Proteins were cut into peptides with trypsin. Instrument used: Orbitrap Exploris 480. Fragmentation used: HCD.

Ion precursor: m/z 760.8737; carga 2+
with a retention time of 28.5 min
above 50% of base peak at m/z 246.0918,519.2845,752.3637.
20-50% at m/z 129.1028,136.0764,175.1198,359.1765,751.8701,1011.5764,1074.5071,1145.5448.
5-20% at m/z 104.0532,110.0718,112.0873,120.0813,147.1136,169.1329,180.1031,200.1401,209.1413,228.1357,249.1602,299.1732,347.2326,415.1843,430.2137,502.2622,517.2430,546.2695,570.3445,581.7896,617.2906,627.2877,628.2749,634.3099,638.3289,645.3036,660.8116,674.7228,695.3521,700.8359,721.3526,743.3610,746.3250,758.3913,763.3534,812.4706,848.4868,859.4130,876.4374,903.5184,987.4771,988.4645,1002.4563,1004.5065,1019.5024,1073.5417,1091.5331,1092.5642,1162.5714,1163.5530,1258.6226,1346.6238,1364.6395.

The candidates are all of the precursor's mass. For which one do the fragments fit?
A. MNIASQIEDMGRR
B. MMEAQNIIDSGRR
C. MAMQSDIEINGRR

MNIASQIEDMGRR, choice A.

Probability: 0.99
Annotation:
175.1198,y1
519.2845,y4
634.3099,y5
763.3534,y6
876.4374,y7
1004.5065,y8
1091.5331,y9
546.2695,y9²⁺
1162.5714,y10
581.7896,y10²⁺
638.3289,y11²⁺
695.3521,y12²⁺
246.0918,b2
359.1765,b3
430.2137,b4
517.2430,b5
645.3036,b6
758.3913,b7
1002.4563,b9
1346.6238,b12
502.2622,y4-NH3
617.2906,y5-NH3
746.3250,y6-NH3
859.4130,y7-NH3
987.4771,y8-NH3
1074.5071,y9-NH3
1145.5448,y10-NH3
1258.6226,y11-NH3
627.2877,b6-H2O
628.2749,b6-NH3
751.8701,p-H2O²⁺
752.3637,p-NH3²⁺
200.1401,int NI-CO
228.1357,int NI
299.1732,int NIA
104.0532,immonium M
112.0873,immonium R-NH3